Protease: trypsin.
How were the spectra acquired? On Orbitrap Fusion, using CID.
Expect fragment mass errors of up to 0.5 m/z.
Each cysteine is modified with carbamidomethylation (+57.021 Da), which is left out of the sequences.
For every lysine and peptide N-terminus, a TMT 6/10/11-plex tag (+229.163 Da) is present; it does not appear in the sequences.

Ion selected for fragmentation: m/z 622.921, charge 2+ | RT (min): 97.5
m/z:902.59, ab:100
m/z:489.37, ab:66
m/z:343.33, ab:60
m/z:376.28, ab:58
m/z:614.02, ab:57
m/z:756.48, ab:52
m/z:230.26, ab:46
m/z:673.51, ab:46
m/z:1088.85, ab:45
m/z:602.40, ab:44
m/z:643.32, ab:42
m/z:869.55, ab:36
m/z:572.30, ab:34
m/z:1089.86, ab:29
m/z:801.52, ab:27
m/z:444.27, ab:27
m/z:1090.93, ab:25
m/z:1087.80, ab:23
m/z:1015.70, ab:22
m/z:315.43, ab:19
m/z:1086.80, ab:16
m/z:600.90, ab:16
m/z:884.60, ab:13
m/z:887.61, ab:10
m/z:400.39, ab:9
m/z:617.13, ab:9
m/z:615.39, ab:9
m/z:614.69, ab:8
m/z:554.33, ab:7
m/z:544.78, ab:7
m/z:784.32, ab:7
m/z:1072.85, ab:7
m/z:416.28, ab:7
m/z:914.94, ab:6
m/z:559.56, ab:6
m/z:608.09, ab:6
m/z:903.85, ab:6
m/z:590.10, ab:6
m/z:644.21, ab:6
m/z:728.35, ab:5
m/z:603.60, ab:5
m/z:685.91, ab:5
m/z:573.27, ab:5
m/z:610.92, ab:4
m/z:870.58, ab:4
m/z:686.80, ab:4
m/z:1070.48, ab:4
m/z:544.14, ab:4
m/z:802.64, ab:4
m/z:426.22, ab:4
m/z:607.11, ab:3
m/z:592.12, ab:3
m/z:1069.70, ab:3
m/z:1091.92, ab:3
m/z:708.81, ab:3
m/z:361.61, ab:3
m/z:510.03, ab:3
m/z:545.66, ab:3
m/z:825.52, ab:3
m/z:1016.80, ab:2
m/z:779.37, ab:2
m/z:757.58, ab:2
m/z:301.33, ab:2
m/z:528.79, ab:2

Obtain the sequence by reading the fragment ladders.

The precursor is at m/z 622.921, its charge is 2+, and its neutral mass is 1243.827 Da.

With water plus a proton (19.018) as the starting point, the y ladder from the C-terminus reads:
y1 376.28: +357.26 = K(+229.16)
y2 489.37: +113.09 = L/I
y3 602.40: +113.03 = L/I
y4 673.51: +71.11 = A
y5 801.52: +128.01 = Q
y6 902.59: +101.07 = T
From the final y ion to the full peptide (MH+): 342.24 = L/I with the terminal +229.16

b series, reading in from the N-terminus, initial value a proton (1.007):
b1 343.33: +342.32 = L/I with the terminal +229.16
b2 444.27: +100.94 = T
b3 572.30: +128.03 = Q
b4 643.32: +71.02 = A
b5 756.48: +113.16 = L/I
b6 869.55: +113.07 = L/I
From the last b ion up to MH+ less water: 357.27 = K(+229.16)

Record: peptide LTQAILK, matched; mass 1243.827 Da, calculated. Caveat: nothing in these steps tells L from I.

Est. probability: 99%
Identified fragments:
ion	m/z
y1	376.28
y2	489.37
y3	602.40
y4	673.51
y5	801.52
y6	902.59
b1	343.33
b2	444.27
b3	572.30
b4	643.32
b5	756.48
b6	869.55
y6-H2O	884.60
b2-H2O	426.22
b3-H2O	554.33
a2	416.28
a4	615.39
prec-H2O++	614.02
b3 isotope	573.27
y3 isotope	603.60
b4 isotope	644.21
b5 isotope	757.58
y5 isotope	802.64
b6 isotope	870.58